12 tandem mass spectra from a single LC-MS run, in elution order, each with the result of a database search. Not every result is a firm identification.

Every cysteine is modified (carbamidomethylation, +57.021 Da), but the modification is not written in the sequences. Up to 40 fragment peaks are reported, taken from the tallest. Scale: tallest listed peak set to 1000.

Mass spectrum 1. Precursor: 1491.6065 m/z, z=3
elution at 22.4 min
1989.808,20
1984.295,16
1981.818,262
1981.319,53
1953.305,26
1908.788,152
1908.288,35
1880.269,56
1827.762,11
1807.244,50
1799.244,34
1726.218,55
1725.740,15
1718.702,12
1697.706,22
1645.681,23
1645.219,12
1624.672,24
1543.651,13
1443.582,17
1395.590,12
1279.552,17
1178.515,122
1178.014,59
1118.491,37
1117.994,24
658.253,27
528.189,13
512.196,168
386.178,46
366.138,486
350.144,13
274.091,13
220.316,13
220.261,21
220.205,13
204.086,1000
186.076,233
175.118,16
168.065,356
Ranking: none found

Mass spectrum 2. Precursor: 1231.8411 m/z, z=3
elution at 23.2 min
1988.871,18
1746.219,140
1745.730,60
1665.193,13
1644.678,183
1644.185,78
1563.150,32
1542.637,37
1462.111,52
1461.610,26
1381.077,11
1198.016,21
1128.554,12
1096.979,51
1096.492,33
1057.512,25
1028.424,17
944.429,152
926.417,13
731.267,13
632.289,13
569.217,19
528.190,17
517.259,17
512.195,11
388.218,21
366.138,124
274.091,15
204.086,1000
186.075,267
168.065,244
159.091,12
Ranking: {"WNNTGCQALPSQDEGPSK with an N-glycan of about 1705 Da, composition not settled": "90%"}
Marked peaks: 159.091 -> immonium W, 168.065 -> oxonium HexNAc-2H2O, 186.075 -> oxonium HexNAc-H2O, 204.086 -> oxonium HexNAc, 366.138 -> oxonium HexHexNAc, 388.218 -> y4, 517.259 -> y5, 528.190 -> oxonium Hex2HexNAc, 632.289 -> y6, 926.417 -> y9-18, 944.429 -> y9, 1028.424 -> b9-17, 1057.512 -> y10, 1128.554 -> y11, 1198.016 -> Y2^2, 1988.871 -> Y0

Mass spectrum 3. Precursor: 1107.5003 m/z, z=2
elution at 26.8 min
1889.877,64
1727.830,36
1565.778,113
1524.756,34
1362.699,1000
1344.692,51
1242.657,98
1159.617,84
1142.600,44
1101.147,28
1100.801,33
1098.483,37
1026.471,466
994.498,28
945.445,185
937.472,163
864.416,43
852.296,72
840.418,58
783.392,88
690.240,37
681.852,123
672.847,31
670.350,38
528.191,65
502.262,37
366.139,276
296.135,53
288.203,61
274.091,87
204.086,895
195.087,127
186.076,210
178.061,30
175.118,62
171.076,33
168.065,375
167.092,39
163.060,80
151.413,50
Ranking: {"GHTLTLNFTR with an N-glycan of about 1054 Da, composition not settled": "90%"}
Marked peaks: 167.092 -> a2, 168.065 -> oxonium HexNAc-2H2O, 175.118 -> y1, 186.076 -> oxonium HexNAc-H2O, 195.087 -> b2, 204.086 -> oxonium HexNAc, 296.135 -> b3, 366.139 -> oxonium HexHexNAc, 528.191 -> oxonium Hex2HexNAc, 681.852 -> Y1^2, 783.392 -> Y2^2, 864.416 -> Y3^2, 945.445 -> Y4^2, 1026.471 -> Y5^2, 1159.617 -> Y0, 1362.699 -> Y1, 1565.778 -> Y2, 1727.830 -> Y3, 1889.877 -> Y4

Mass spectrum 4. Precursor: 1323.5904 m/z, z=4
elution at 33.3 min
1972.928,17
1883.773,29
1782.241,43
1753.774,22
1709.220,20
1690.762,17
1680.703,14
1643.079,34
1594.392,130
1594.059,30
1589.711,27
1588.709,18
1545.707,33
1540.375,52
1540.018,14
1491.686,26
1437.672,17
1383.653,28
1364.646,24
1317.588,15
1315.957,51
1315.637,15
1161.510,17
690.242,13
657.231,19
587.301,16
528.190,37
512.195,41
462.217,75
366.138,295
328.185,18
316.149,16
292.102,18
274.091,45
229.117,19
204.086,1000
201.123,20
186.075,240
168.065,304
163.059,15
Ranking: not identified

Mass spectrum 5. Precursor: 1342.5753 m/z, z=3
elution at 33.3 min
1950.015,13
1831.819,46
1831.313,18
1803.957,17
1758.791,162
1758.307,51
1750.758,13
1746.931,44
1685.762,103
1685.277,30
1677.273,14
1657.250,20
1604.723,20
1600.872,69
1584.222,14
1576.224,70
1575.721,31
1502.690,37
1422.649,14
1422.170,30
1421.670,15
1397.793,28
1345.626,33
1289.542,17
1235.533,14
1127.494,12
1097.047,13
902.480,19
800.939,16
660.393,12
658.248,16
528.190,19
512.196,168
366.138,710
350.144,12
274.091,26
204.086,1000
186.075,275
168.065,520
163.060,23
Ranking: no reliable match

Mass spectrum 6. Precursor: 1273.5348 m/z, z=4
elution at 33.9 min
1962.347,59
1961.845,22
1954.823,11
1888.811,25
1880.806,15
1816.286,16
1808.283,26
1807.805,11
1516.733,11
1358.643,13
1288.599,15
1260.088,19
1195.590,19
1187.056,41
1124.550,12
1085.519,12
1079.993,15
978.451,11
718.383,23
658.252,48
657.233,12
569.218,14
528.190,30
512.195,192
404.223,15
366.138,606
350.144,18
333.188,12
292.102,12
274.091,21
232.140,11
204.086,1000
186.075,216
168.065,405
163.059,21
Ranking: {"ITPNNN[Glycan:HexNAc6Hex6Fuc1NeuAc2]GTYACFVSNLATGR with an M+2 precursor": "90%"}
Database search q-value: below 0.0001
Marked peaks: 168.065 -> oxonium HexNAc-2H2O, 186.075 -> oxonium HexNAc-H2O, 204.086 -> oxonium HexNAc, 232.140 -> y2, 274.091 -> oxonium NeuAc-H2O, 292.102 -> oxonium NeuAc, 333.188 -> y3, 366.138 -> oxonium HexHexNAc, 404.223 -> y4, 512.195 -> oxonium HexHexNAcFuc, 528.190 -> oxonium Hex2HexNAc, 657.233 -> oxonium HexHexNAcNeuAc, 718.383 -> y7, 978.451 -> y18^2, 1085.519 -> Y0^2, 1124.550 -> y10, 1187.056 -> Y1^2, 1195.590 -> y11, 1260.088 -> Y1+Fuc^2, 1288.599 -> Y2^2, 1358.643 -> y12, 1516.733 -> y14

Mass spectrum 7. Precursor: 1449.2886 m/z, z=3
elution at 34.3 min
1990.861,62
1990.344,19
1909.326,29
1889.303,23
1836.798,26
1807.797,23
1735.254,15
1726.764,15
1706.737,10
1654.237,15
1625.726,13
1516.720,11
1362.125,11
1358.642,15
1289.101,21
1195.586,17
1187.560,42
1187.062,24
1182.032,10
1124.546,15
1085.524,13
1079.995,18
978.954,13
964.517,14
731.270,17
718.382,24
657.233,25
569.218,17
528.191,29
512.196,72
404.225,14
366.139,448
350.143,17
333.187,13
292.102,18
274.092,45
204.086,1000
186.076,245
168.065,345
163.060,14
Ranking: {"ITPNNNGTYACFVSNLATGR with an N-glycan of about 2175 Da, composition not settled, taking the precursor as the M+1 isotope peak": "90%"}
Marked peaks: 168.065 -> oxonium HexNAc-2H2O, 186.076 -> oxonium HexNAc-H2O, 204.086 -> oxonium HexNAc, 333.187 -> y3, 366.139 -> oxonium HexHexNAc, 404.225 -> y4, 512.196 -> oxonium HexHexNAcFuc, 528.191 -> oxonium Hex2HexNAc, 718.382 -> y7, 964.517 -> y9, 1085.524 -> Y0^2, 1124.546 -> y10, 1187.062 -> Y1^2, 1187.560 -> Y1^2+i, 1195.586 -> y11, 1358.642 -> y12, 1516.720 -> y14

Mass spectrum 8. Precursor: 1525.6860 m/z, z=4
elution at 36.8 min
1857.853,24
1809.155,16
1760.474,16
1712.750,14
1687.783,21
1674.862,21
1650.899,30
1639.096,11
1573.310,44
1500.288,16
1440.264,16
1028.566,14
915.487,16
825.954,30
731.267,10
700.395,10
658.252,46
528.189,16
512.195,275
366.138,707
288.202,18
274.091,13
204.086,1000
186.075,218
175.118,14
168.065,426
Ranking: {"RSNYTPITNVPPEVTVLTNSPVELR carrying about 3301 Da of N-glycan of unsettled composition, taking the precursor as the M+2 isotope peak": "90%"}
Marked peaks: 168.065 -> oxonium HexNAc-2H2O, 175.118 -> y1, 186.075 -> oxonium HexNAc-H2O, 204.086 -> oxonium HexNAc, 274.091 -> oxonium NeuAc-H2O, 288.202 -> y2, 366.138 -> oxonium HexHexNAc, 512.195 -> oxonium HexHexNAcFuc, 528.189 -> oxonium Hex2HexNAc, 700.395 -> y6, 825.954 -> y15^2, 915.487 -> y8, 1028.566 -> y9, 1500.288 -> Y1^2, 1573.310 -> Y1+Fuc^2, 1650.899 -> y15, 1674.862 -> Y2+Fuc^2

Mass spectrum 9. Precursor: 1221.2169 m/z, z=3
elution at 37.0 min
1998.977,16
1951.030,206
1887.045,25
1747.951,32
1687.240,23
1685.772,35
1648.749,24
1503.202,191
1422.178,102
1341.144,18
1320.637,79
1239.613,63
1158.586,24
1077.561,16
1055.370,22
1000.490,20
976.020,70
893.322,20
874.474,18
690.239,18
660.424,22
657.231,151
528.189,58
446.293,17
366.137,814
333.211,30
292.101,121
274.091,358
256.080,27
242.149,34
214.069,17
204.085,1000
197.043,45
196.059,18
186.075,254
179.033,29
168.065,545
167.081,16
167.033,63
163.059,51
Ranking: {"LQLSNGNM[Oxidation]TLTLLSVK plus an N-glycan near 1914 Da; its composition is open": "90%"}
Marked peaks: 168.065 -> oxonium HexNAc-2H2O, 186.075 -> oxonium HexNAc-H2O, 204.085 -> oxonium HexNAc, 242.149 -> b2, 274.091 -> oxonium NeuAc-H2O, 292.101 -> oxonium NeuAc, 333.211 -> y3, 366.137 -> oxonium HexHexNAc, 446.293 -> y4, 528.189 -> oxonium Hex2HexNAc, 657.231 -> oxonium HexHexNAcNeuAc, 660.424 -> y6, 874.474 -> Y0^2, 976.020 -> Y1^2, 1077.561 -> Y2^2, 1158.586 -> Y3^2, 1239.613 -> Y4^2, 1320.637 -> Y5^2, 1747.951 -> Y0, 1951.030 -> Y1

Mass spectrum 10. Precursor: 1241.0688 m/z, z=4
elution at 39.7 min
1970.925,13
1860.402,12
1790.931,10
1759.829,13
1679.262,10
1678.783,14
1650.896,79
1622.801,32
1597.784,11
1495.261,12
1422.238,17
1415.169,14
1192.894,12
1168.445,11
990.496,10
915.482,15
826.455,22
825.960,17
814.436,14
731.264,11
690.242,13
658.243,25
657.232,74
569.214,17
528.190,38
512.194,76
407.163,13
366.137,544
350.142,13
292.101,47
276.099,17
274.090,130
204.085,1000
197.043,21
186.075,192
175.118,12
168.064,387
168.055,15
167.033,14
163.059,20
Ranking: unknown

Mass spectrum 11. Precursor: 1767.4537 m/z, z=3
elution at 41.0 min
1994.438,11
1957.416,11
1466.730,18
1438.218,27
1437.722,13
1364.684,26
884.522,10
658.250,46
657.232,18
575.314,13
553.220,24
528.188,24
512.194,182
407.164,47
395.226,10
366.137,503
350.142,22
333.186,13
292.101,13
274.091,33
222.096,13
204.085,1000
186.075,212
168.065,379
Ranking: no reliable match

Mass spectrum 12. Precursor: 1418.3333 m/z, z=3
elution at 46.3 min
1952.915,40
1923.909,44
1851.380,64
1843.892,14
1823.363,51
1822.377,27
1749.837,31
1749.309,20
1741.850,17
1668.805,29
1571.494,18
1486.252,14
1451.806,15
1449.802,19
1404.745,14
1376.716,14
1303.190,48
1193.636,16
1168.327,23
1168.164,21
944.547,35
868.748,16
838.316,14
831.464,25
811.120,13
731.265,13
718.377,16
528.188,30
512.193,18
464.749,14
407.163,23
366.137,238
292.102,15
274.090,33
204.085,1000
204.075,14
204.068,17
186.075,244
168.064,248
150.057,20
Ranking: unassigned

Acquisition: Digest: trypsin. Dissociation method: HCD.